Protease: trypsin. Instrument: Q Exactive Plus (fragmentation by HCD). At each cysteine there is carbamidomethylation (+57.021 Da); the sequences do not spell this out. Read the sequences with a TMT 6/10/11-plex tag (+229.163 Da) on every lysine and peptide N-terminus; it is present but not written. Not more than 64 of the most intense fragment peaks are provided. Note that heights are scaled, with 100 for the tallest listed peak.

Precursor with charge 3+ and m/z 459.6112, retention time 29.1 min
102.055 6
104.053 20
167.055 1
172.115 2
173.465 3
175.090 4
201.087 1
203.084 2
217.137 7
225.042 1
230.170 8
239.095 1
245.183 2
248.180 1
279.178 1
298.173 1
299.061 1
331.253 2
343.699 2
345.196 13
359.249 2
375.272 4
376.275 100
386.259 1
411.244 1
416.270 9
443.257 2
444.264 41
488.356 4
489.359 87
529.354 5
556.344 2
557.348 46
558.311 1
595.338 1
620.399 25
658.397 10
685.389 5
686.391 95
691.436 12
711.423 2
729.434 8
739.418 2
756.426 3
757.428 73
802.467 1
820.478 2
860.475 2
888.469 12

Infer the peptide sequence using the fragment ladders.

The 3+ precursor ion, m/z 459.6112, has neutral mass 1375.812 Da.

The y series is read from the C-terminus and starts from water plus a proton (19.018):
y1 376.275: +357.257 = K(+229.16)
y2 489.359: +113.084 = L/I
y3 620.399: +131.040 = M
y4 691.436: +71.037 = A
y5 820.478: +129.042 = E
From the last y ion up to MH+: 556.34 = residues not identified by this step

Beginning at a proton (1.007), read the b ions from the N-terminus:
b1 345.196: +344.189 = D with the terminal +229.16
b2 444.264: +99.068 = V
b3 557.348: +113.084 = L/I
b4 686.391: +129.043 = E
b5 757.428: +71.037 = A
b6 888.469: +131.041 = M
From: last b ion; to: whole peptide (MH+ - H2O); difference: 470.34 = a gap, perhaps K(+229.16) + L/I

Matched peptide: DVLEAMIK. Calculated mass: 1375.815 Da. The ladders do not distinguish L from I.

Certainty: 0.99
Fragment matches: 102.055 is immonium E, 104.053 is immonium M, 175.090 is internal AM-CO, 201.087 is internal EA, 203.084 is internal AM, 230.170 is tag ion, 245.183 is y2 2+, 345.196 is b1, 359.249 is y1-NH3, 376.275 is y1, 416.270 is a2, 444.264 is b2, 489.359 is y2, 529.354 is a3, 557.348 is b3, 620.399 is y3, 658.397 is a4, 686.391 is b4, 691.436 is y4, 729.434 is a5, 739.418 is b5-H2O, 757.428 is b5, 802.467 is y5-H2O, 820.478 is y5, 860.475 is a6, 888.469 is b6